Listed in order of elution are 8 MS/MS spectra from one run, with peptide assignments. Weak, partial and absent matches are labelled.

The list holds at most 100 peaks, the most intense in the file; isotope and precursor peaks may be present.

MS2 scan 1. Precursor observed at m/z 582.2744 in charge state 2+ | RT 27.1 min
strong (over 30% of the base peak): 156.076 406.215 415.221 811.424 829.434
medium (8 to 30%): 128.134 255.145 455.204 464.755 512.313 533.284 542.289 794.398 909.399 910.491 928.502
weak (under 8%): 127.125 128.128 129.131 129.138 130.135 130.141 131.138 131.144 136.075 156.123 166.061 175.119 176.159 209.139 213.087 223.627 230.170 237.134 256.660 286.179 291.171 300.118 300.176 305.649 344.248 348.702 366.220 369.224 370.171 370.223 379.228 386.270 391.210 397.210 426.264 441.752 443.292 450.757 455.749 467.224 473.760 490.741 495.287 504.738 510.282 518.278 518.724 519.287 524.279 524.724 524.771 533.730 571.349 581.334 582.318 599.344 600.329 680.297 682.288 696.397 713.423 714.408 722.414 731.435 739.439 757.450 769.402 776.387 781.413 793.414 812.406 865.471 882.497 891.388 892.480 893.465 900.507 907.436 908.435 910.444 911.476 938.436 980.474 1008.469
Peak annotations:
y1 +H	156.08
y2 +V	255.15
y3 +D	370.17
y4 +P	467.22
b1 +(+229.16)-R	386.27
b2 +G	443.29
b6	909.40
b6 2+	455.20
b7 +V	1008.47
b7 2+	504.74
y2-H2O	237.13
b2-NH3	426.26
b3-H3PO4	512.31
b4-H3PO4	599.34
b4-NH3	680.30
b4-H3PO4 2+	300.18
b5-H3PO4	696.40
b5-H3PO4 2+	348.70
b6-H3PO4	811.42
b6-H2O	891.39
b6-H3PO4 2+	406.22
b7-H3PO4	910.49
b7-H3PO4 2+	455.75
a7	980.47
precursor-H3PO4 2+	533.28
internal-PD	213.09
internal-SPD	300.12
cleaved tag	230.17
reporter	127.13
reporter	128.13
reporter	128.13
reporter	129.13
reporter	129.14
reporter	130.14
reporter	130.14
reporter	131.14
reporter	131.14
Assignment: (+229.16)-RGS(+79.97)SPDVH 95%; else (+229.16)-RGSS(+79.97)PDVH 5%
Too few site-determining ions to place the modification firmly.

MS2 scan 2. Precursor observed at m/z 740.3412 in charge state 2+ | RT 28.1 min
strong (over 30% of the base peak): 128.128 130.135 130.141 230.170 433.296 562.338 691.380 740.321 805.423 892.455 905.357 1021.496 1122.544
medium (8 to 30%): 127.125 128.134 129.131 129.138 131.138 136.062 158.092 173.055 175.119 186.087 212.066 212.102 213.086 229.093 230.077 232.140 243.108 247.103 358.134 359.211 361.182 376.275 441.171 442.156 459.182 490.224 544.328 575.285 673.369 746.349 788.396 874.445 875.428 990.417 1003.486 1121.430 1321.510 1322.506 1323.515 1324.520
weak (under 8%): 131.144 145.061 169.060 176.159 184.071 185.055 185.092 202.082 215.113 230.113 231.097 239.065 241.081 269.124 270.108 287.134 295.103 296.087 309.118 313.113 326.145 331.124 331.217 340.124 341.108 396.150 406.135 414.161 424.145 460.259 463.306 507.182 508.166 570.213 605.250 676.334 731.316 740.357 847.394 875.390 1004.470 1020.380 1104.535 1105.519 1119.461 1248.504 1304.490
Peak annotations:
y1 +K(+229.16)	376.28
y2 +G	433.30
y3 +E	562.34
y4 +E	691.38
y5 +N	805.42
y6 +S	892.46
y7 +E	1021.50
y8 +T	1122.54
b2 +DG	173.06
b3 +G	230.08
b4 +Q	358.13
b5 +T	459.18
y3-H2O	544.33
y4-H2O	673.37
y5-NH3	788.40
y6-H2O	874.45
y6-NH3	875.43
y7-H2O	1003.49
y7-NH3	1004.47
y8-H2O	1104.54
y8-NH3	1105.52
b3-H2O	212.07
b4-H2O	340.12
b4-NH3	341.11
b5-H2O	441.17
b5-NH3	442.16
b6-H2O	570.21
a2	145.06
a3	202.08
internal-GQ-CO	158.09
internal-GQ	186.09
internal-QT-H2O	212.10
internal-TE-H2O	213.09
internal-QT	230.11
internal-TE	231.10
internal-GGQ	243.11
internal-GQT-H2O	269.12
internal-GQT	287.13
internal-ESN-H2O	313.11
internal-ESN	331.12
cleaved tag	230.17
reporter	127.13
reporter	128.13
reporter	128.13
reporter	129.13
reporter	129.14
reporter	130.14
reporter	130.14
reporter	131.14
reporter	131.14
Assignment: DGGQTESNEEGK(+229.16) 99%

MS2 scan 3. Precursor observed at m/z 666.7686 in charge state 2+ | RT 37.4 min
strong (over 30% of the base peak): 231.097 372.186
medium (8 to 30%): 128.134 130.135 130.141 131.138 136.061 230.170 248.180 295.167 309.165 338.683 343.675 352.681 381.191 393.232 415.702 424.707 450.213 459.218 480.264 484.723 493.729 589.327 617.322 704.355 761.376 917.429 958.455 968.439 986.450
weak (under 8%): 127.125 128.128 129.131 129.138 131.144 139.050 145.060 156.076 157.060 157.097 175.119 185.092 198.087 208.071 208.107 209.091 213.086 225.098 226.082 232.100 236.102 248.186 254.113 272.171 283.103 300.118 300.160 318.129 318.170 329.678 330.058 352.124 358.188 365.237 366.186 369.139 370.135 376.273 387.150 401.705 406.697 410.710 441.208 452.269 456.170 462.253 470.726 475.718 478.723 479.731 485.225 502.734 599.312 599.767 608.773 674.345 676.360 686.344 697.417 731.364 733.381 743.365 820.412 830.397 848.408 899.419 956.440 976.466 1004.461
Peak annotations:
y2 +PD	231.10
y3 +S	318.13
b1 +(+229.16)-Y	393.23
b2 +S	480.26
b3 +H	617.32
b4 +S	704.36
b5 +G	761.38
b5 2+	381.19
b6 +S	848.41
b6 2+	424.71
y2-H2O	213.09
y3-H2O	300.12
y4-H3PO4	387.15
b2-H2O	462.25
b3-H2O	599.31
b4-H2O	686.34
b5-H2O	743.37
b5-H2O 2+	372.19
b6-H2O	830.40
b6-H2O 2+	415.70
b7-H3PO4	917.43
b7-H3PO4 2+	459.22
b8-H3PO4	1004.46
b8-H3PO4 2+	502.73
a1	365.24
a2	452.27
a3	589.33
a4	676.36
a5	733.38
a6	820.41
internal-SG	145.06
internal-SP-CO	157.10
internal-SP	185.09
internal-SH	225.10
cleaved tag	230.17
reporter	127.13
reporter	128.13
reporter	128.13
reporter	129.13
reporter	129.14
reporter	130.14
reporter	130.14
reporter	131.14
reporter	131.14
y2 iso1	232.10
Assignment: (+229.16)-YSHSGSS(+79.97)SPD 90%; else (+229.16)-YSHSGS(+79.97)SSPD 5%
Too few site-determining ions to place the modification firmly.

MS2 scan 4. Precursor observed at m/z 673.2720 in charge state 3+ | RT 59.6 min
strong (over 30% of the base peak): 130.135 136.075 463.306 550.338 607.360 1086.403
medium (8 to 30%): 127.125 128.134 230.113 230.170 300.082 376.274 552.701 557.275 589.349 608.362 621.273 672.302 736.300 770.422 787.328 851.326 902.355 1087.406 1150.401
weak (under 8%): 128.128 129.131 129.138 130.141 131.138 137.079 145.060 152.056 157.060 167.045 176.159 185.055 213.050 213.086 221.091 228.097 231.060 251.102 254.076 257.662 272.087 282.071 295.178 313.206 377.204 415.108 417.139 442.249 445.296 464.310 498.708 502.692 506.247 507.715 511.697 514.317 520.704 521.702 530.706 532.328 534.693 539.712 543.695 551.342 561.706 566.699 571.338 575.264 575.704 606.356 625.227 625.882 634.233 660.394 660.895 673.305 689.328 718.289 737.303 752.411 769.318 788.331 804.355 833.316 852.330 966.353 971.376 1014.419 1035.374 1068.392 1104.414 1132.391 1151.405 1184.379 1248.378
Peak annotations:
y1 +K(+229.16)	376.27
y2 +S	463.31
y3 +S	550.34
y4 +G	607.36
y5 +Y	770.42
b1 +(+229.16)-M(+15.99)	377.20
b2 +E	506.25
b3 +D	621.27
b4 +D	736.30
b5 +D	851.33
b6 +D	966.35
b8 +S(+79.97)D	1248.38
y2-H2O	445.30
y3-H2O	532.33
y4-H2O	589.35
y4-H2O 2+	295.18
y5-H2O	752.41
b2-CH4SO	442.25
b3-CH4SO	557.28
b4-CH4SO	672.30
b4-H2O	718.29
b5-CH4SO	787.33
b5-H2O	833.32
b6-CH4SO	902.36
b7-H3PO4	1035.37
b8-H3PO4	1150.40
b8-CH4SO	1184.38
internal-GS	145.06
internal-YG	221.09
internal-DD	231.06
Imm-Y	136.08
cleaved tag	230.17
reporter	127.13
reporter	128.13
reporter	128.13
reporter	129.13
reporter	129.14
reporter	130.14
reporter	130.14
reporter	131.14
Imm-Y iso1	137.08
y2 iso1	464.31
y3 iso1	551.34
y4 iso1	608.36
b4-CH4SO iso1	673.31
b4 iso1	737.30
b5-CH4SO iso1	788.33
b5 iso1	852.33
b8-H3PO4 iso1	1151.41
Assignment: (+229.16)-M(+15.99)EDDDDS(+79.97)DYGSSK(+229.16) 99%

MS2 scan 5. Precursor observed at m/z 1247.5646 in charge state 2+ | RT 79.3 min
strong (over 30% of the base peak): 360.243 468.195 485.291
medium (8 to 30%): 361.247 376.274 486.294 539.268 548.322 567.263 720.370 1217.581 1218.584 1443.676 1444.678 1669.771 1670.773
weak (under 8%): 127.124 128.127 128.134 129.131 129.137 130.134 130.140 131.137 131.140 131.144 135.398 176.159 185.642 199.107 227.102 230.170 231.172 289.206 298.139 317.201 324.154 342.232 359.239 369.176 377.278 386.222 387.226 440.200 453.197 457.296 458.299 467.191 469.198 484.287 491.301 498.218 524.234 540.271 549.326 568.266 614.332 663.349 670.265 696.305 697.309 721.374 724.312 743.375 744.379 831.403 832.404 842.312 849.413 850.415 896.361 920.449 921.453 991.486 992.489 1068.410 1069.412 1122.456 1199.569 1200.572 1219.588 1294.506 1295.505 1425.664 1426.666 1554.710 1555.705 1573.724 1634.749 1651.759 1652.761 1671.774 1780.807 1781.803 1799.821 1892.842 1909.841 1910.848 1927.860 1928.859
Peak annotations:
y1 +K(+229.16)	376.27
y2 +D	491.30
y3 +G	548.32
y4 +D	663.35
y5 +G	720.37
y6 +E	849.41
y7 +A	920.45
y8 +A	991.49
y10 +PE	1217.58
y12 +PE	1443.68
y14 +PE	1669.77
y16 +EE	1927.86
b1 +(+229.16)-S	317.20
b2 +C(+47.98)	468.20
b3 +V	567.26
b4 +E	696.31
y6-H2O	831.40
y10-H2O	1199.57
y12-H2O	1425.66
y13-H2O	1554.71
y14-H2O	1651.76
y15-H2O	1780.81
y16-H2O	1909.84
a1	289.21
a2	440.20
a3	539.27
internal-EP-CO	199.11
internal-EP	227.10
internal-PEA	298.14
internal-PEP	324.15
internal-PEAA	369.18
internal-EPEP	453.20
internal-PEAAE	498.22
internal-PEPEA	524.23
cleaved tag	230.17
reporter	127.12
reporter	128.13
reporter	128.13
reporter	129.13
reporter	129.14
reporter	130.13
reporter	130.14
reporter	131.14
reporter	131.14
reporter	131.14
cleaved tag iso1	231.17
y1 iso1	377.28
b2 iso1	469.20
a3 iso1	540.27
y3 iso1	549.33
b3 iso1	568.27
b4 iso1	697.31
y5 iso1	721.37
y6-H2O iso1	832.40
y6 iso1	850.42
y7 iso1	921.45
y8 iso1	992.49
y10-H2O iso1	1200.57
y10 iso1	1218.58
y10 iso2	1219.59
y12-H2O iso1	1426.67
y12 iso1	1444.68
y13-H2O iso1	1555.71
y14-H2O iso1	1652.76
Assignment: (+229.16)-SC(+47.98)VEEPEPEPEAAEGDGDK(+229.16) 90%

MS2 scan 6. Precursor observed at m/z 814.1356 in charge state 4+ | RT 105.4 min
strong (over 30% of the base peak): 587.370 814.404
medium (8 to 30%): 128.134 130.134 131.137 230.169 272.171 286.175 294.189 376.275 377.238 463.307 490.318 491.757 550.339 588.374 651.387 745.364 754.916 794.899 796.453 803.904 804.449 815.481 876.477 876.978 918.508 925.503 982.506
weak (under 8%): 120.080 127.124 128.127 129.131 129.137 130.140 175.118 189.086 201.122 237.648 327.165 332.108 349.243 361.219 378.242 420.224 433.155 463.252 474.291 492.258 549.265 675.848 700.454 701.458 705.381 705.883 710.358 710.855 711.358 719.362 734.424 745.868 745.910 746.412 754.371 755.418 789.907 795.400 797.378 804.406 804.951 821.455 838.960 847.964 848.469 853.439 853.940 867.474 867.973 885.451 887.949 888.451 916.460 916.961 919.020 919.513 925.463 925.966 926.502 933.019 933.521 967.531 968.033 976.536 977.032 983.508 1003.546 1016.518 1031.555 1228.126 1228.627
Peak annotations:
y1 +K(+229.16)	376.28
y2 +S	463.31
y3 +S	550.34
y4 +T	651.39
y6 +SM(+15.99)	885.45
y7 +P	982.51
y7 2+	491.76
b1 +(+229.16)-F	377.24
b2 +P	474.29
b5 +PPQ	796.45
b6 +E	925.50
y5-CH4SO	734.42
y6-CH4SO	821.46
y7-CH4SO	918.51
a1	349.24
internal-PPPQ	420.22
internal-PPPQE	549.27
Imm-F	120.08
cleaved tag	230.17
reporter	127.12
reporter	128.13
reporter	128.13
reporter	129.13
reporter	129.14
reporter	130.13
reporter	130.14
reporter	131.14
b1 iso1	378.24
y7 2+ iso1	492.26
y7-CH4SO iso1	919.51
b6 iso1	926.50
y7 iso1	983.51
Assignment: (+229.16)-FPPPQELS(+79.97)QDSFGSQASSAPSM(+15.99)TSSK(+229.16) via the M+1 peak 75%; else (+229.16)-FPPPQELSQDS(+79.97)FGSQASSAPSM(+15.99)TSSK(+229.16) via the M+1 peak 5%; else something unlisted 20%
Too few site-determining ions to place the modification firmly.

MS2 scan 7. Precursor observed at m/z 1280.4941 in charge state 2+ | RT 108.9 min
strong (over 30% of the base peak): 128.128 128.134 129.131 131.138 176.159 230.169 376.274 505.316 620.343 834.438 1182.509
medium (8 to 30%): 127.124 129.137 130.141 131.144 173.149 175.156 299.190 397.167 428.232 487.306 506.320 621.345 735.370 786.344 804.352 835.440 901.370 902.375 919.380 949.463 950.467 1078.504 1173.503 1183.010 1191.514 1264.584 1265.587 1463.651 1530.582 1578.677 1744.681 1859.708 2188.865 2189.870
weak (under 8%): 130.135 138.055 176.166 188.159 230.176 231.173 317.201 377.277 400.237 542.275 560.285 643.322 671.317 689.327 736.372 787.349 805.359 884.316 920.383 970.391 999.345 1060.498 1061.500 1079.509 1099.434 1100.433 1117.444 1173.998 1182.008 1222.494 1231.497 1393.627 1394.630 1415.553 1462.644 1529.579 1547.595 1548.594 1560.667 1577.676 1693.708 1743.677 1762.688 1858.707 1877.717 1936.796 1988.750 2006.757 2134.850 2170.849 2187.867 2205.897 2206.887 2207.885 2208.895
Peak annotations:
y1 +K(+229.16)	376.27
y2 +E	505.32
y3 +D	620.34
y4 +D	735.37
y5 +V	834.44
y6 +D	949.46
y7 +E	1078.50
y8 +W	1264.58
y9 +E	1393.63
b1 +(+229.16)-S(+79.97)	397.17
b5	884.32
b6 +D	999.35
y2-H2O	487.31
y7-H2O	1060.50
y10-H3PO4	1462.64
y11-H3PO4	1577.68
b2-H3PO4	428.23
b3-H3PO4	542.28
b4-H3PO4	671.32
b5-H3PO4	786.34
b6-H3PO4	901.37
cleaved tag	230.17
reporter	127.12
reporter	128.13
reporter	128.13
reporter	129.13
reporter	129.14
reporter	130.14
reporter	130.14
reporter	131.14
reporter	131.14
cleaved tag iso1	231.17
y1 iso1	377.28
y2 iso1	506.32
y3 iso1	621.35
y4 iso1	736.37
b5-H3PO4 iso1	787.35
y5 iso1	835.44
b6-H3PO4 iso1	902.38
y6 iso1	950.47
y7-H2O iso1	1061.50
y7 iso1	1079.51
y8 iso1	1265.59
y9 iso1	1394.63
y10-H3PO4 iso1	1463.65
y11-H3PO4 iso1	1578.68
Assignment: (+229.16)-S(+79.97)ENEDDS(+79.97)EWEDVDDEK(+229.16) via the M+1 peak 99%

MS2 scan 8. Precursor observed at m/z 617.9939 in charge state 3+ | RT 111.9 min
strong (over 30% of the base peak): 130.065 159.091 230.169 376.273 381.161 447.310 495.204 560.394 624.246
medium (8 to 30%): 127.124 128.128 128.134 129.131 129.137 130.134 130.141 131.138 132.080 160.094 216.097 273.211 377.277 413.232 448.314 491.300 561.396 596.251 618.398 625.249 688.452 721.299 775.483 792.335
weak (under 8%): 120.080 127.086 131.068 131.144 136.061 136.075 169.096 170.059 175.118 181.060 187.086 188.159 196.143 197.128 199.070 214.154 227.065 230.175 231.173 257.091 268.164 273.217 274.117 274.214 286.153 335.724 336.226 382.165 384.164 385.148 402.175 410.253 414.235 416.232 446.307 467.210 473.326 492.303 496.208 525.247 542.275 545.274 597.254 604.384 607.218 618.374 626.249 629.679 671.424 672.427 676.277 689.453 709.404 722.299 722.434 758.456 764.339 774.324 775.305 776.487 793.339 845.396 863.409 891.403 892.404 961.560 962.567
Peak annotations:
y1 +K(+229.16)	376.27
y2 +A	447.31
y3 +L	560.39
y4 +Q	688.45
y5 +S	775.48
y6 +W	961.56
b1 +(+229.16)-C(+47.98)	381.16
b2 +N	495.20
b3 +E	624.25
b4 +P	721.30
b5 +A	792.34
b6 +V	891.40
y4-NH3	671.42
y5-NH3	758.46
b3-NH3	607.22
b5-H2O	774.32
b5-NH3	775.31
a2	467.21
a3	596.25
a5	764.34
a6	863.41
internal-PA	169.10
internal-SQ	216.10
internal-PAV	268.16
internal-WS	274.12
internal-VW	286.15
internal-WSQ-H2O	384.16
internal-WSQ	402.18
Imm-W	159.09
cleaved tag	230.17
reporter	127.12
reporter	128.13
reporter	128.13
reporter	129.13
reporter	129.14
reporter	130.13
reporter	130.14
reporter	131.14
reporter	131.14
Imm-W iso1	160.09
cleaved tag iso1	231.17
y1 iso1	377.28
b1 iso1	382.17
y2 iso1	448.31
b2 iso1	496.21
y3 iso1	561.40
a3 iso1	597.25
b3 iso1	625.25
b3 iso2	626.25
y4-NH3 iso1	672.43
y4 iso1	689.45
b4 iso1	722.30
y5 iso1	776.49
b5 iso1	793.34
b6 iso1	892.40
y6 iso1	962.57
Assignment: (+229.16)-C(+47.98)NEPAVWSQLAK(+229.16) 90%

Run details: The sample material stems from Homo sapiens. Proteins were digested with trypsin. Instrument = Q Exactive Plus; fragmentation = HCD.